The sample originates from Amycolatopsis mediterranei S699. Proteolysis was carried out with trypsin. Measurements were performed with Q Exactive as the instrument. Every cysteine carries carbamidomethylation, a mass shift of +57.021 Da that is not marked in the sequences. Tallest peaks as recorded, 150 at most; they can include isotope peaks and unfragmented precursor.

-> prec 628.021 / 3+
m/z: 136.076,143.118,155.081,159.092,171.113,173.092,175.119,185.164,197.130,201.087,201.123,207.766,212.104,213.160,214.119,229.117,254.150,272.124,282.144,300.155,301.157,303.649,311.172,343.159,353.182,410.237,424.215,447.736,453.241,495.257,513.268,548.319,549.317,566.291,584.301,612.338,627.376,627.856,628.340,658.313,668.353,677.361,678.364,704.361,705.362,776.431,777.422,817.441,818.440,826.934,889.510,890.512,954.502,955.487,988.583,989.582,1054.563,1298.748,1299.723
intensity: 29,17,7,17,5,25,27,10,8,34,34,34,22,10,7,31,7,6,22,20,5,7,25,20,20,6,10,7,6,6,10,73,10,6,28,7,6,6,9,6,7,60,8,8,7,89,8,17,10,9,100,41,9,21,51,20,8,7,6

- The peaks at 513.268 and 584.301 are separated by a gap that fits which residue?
  The two peaks differ by 71.033; this matches alanine (A), residue mass 71.037.

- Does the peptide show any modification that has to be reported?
  No, nothing to report.

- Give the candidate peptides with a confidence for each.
  EAVAAAAPNVVLVEPYLR
Confidence: 99%

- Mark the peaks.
  Imm-Y	136.076
int(AV-CO)	143.118
int(AV)	171.113
a2	173.092
y1	175.119
int(VL-CO)	185.164
b2	201.087
int(VE-CO)	201.123
int(PN)	212.104
int(VL)	213.160
int(NV)	214.119
int(VE)	229.117
b3-H2O	282.144
b3	300.155
b3 iso1	301.157
int(PNV)	311.172
b4-H2O	353.182
int(PNVV)	410.237
b5-H2O	424.215
b6-H2O	495.257
b6	513.268
y4	548.319
b7-H2O	566.291
b7	584.301
y5	677.361
y5 iso1	678.364
y6	776.431
y7	889.510
y7 iso1	890.512
y8	988.583
y8 iso1	989.582
y11	1298.748

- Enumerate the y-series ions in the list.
  y1, y4, y5, y6, y7, y8 and y11.

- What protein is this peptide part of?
  Transketolase (RAM_03330, A0A9R0NR95), residues 228 to 245.